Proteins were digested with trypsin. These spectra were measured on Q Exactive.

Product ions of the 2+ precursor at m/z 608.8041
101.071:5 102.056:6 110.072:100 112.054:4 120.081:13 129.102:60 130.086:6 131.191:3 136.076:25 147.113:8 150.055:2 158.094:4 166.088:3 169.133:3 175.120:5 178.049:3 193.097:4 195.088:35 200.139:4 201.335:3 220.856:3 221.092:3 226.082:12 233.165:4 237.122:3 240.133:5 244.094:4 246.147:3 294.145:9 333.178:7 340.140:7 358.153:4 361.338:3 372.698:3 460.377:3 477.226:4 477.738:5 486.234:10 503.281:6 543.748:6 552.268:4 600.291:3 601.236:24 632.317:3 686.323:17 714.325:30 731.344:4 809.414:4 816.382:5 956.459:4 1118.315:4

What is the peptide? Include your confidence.
HGYENIKENL 90%

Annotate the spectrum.
246.15 = y2, 503.28 = y4, 195.09 = b2, 358.15 = b3, 601.24 = b5, 714.33 = b6, 486.23 = b8 2+, 340.14 = b3-H2O, 477.23 = b8-H2O 2+, 686.32 = a6, 600.29 = parent-NH3 2+, 193.10 = int GY-CO, 221.09 = int GY, 226.08 = int EN-H2O, 244.09 = int EN, 102.06 = imm. E, 110.07 = imm. H, 136.08 = imm. Y

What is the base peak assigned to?
mz=110.072; ion=imm. H; description=the immonium ion of histidine

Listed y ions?
y2 and y4.

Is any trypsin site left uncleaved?
It contains 1, located after K7.